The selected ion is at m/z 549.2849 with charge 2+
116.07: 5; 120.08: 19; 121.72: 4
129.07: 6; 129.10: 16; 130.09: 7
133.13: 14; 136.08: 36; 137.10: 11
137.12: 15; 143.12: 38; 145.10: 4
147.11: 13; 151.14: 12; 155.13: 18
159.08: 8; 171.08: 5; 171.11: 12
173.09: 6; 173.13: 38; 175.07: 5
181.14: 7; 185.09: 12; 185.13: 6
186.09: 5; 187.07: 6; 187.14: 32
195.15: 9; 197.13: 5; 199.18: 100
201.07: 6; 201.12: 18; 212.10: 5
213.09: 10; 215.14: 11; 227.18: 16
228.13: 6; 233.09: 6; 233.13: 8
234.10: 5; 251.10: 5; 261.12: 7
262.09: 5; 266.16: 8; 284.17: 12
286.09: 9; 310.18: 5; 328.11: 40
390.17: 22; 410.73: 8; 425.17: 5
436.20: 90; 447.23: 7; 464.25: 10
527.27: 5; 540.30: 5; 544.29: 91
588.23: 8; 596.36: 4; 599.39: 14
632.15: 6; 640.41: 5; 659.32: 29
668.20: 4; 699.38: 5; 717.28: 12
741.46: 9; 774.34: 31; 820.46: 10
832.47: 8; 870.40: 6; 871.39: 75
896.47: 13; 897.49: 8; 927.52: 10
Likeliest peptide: LLPDDPYEK[+8.0142] (prob. 99%)
Chemical formula: C44[13C]6H76N8[15N]2O17 | Calculated monoisotopic mass: 1096.5532 Da | Mass error: +1.9 ppm | Share of listed intensity explained: 56% | Bonds covered: 7 of 8 | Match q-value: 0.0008 | Taxon: Homo sapiens | Measured neutral mass: 1096.555 Da | Order not fixed by the main ion series: none
Matched peaks:
155.13,y1
284.17,y2
447.23,y3
544.29,y4
659.32,y5
774.34,y6
871.39,y7
436.20,y7²⁺
227.18,b2
137.12,y1-H2O
266.16,y2-H2O
199.18,a2
185.09,internal PD-CO
213.09,internal PD
233.13,internal PY-CO
261.12,internal PY
328.11,internal PDD
390.17,internal PYE
425.17,internal PDDP
588.23,internal PDDPY
717.28,internal PDDPYE
136.08,immonium Y

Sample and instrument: Derived from Homo sapiens. The sample: strain: HAP1; material: cells; dose: 5 µM; time: 4 hours; extract: diGly (ubiquitin remnant) peptide enrichment. Protein cleavage by trypsin. These are HCD spectra acquired on Q Exactive Plus.